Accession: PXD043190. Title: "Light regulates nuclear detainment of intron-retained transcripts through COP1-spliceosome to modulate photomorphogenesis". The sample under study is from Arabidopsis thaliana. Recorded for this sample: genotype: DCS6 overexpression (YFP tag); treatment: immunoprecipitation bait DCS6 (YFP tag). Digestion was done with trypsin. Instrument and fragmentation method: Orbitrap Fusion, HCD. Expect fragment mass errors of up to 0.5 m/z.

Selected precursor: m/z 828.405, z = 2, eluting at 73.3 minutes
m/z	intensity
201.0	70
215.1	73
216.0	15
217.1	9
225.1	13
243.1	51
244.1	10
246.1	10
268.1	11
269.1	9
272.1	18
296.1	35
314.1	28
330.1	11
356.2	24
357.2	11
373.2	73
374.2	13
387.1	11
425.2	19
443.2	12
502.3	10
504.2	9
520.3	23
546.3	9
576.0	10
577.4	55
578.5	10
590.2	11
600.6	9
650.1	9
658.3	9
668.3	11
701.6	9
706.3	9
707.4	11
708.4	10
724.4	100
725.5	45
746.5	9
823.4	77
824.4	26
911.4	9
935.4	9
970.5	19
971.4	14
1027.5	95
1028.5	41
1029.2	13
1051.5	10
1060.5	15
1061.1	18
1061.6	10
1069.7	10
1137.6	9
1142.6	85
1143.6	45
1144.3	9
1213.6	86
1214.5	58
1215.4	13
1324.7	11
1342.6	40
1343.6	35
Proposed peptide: ELAEADGFVFGFPTR
Certainty: 0.99
Theoretical neutral mass: 1654.7991 Da | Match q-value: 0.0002 | Precursor neutral mass: 1654.795 Da | Residues whose order the peaks leave open: E1-L2, P13-R15
Annotated peaks: {"724.4": "y6", "1027.5": "y9", "1213.6": "y11", "1142.6": "y10", "823.4": "y7", "373.2": "y3", "215.1": "a2", "1214.5": "y11 13C", "577.4": "y5", "243.1": "b2", "1143.6": "y10 13C", "725.5": "y6 13C", "1028.5": "y9 13C", "1342.6": "y12", "296.1": "b3-H2O", "1343.6": "y12 13C", "314.1": "b3", "824.4": "y7 13C", "356.2": "y3-NH3", "520.3": "y4", "425.2": "b4-H2O", "970.5": "y8", "971.4": "y8 13C", "374.2": "y3 13C", "225.1": "b2-H2O", "443.2": "b4", "707.4": "y6-NH3 or y13 2+", "668.3": "b7-H2O", "502.3": "y4-H2O", "578.5": "y5 13C", "706.3": "y6-H2O", "658.3": "a7"}